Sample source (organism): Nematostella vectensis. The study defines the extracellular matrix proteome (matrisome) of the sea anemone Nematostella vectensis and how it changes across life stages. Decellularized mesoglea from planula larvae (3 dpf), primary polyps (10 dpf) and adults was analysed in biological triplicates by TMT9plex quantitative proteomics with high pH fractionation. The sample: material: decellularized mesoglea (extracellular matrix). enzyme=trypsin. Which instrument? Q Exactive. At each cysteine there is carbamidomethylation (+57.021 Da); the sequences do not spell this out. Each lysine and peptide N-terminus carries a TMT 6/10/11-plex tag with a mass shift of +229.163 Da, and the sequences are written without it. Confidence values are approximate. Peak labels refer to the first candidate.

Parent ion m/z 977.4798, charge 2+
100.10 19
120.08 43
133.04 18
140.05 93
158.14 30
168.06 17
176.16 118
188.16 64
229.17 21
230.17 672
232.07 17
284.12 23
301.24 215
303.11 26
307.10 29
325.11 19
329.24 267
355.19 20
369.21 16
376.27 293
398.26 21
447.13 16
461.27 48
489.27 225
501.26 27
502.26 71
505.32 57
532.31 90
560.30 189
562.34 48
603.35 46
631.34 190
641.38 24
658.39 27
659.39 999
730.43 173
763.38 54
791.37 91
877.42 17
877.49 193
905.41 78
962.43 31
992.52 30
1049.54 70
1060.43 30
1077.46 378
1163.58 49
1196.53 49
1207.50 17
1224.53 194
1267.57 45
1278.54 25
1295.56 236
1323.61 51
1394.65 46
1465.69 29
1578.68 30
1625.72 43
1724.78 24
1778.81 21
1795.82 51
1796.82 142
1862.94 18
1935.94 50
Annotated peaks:
  659.39 y4
  230.17 cleaved tag
  1077.46 b8
  376.27 y1
  329.24 b1
  1295.56 b10
  489.27 b2
  301.24 a1
  1224.53 b9
  877.49 y6
  631.34 b4
  560.30 b3
  730.43 y5
  791.37 b5
  532.31 a3
  905.41 b6
  1049.54 y8
  505.32 y2
  763.38 a5
  1323.61 y10
  1196.53 a9
  1163.58 y9
  562.34 y3
  461.27 a2
  603.35 a4
  1394.65 y11
  1267.57 a10
  120.08 imm(F)
  1625.72 y13
  962.43 b7
  1060.43 b8-NH3
  992.52 y7
  1578.68 b13
  1465.69 y12
  303.11 internal CAA
  1278.54 b10-NH3
  641.38 y4-H2O
  284.12 internal PGE
  133.04 imm(C(cam))
  877.42 a6
  232.07 internal CA
  1207.50 b9-NH3
  447.13 internal CNGD
Match: VCAACNGDFAPGEK
Confidence: high, 99%
PTMs: only the fixed ones | Molecular formula: C77[13C]8H134N20[15N]2O26S2 | Calculated mass: 1952.9490 Da | Bonds covered: 13 of 13 | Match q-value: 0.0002 | Measured neutral mass: 1952.945 Da | Order not shown by the fragments: none